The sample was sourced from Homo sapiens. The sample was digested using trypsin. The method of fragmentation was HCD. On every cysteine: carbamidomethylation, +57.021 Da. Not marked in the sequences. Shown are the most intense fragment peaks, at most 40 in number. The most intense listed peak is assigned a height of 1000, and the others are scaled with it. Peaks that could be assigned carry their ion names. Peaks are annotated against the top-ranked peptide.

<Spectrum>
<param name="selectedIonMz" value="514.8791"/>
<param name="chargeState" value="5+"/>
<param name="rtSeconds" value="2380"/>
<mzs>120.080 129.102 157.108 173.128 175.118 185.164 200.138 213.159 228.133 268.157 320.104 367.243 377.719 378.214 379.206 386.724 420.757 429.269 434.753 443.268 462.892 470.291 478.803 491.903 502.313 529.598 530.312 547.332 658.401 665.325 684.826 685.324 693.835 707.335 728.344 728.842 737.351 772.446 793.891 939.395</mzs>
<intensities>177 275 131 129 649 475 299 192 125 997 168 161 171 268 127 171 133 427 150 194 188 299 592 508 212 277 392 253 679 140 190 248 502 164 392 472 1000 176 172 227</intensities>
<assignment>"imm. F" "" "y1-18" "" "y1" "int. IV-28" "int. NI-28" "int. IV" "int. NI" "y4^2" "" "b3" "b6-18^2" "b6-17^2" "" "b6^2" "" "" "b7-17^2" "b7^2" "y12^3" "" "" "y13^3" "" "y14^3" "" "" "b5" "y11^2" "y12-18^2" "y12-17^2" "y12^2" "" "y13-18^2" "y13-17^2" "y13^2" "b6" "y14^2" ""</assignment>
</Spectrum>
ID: RPLYKNIVLSGGSTMFRDFGRR
Confidence in the match: 0.99
Formula: C114H184N36O30S; Monoisotopic mass: 2569.3700 Da; Mass error: -4.2 ppm; Backbone bonds with an ion: 10 of 21; Protein: Actin-related protein 3 (ACTR3, P61158); Protein's organism: Homo sapiens; Order not fixed by the main ion series: R1-L3, Y4-K5, G12-D18, F19-R21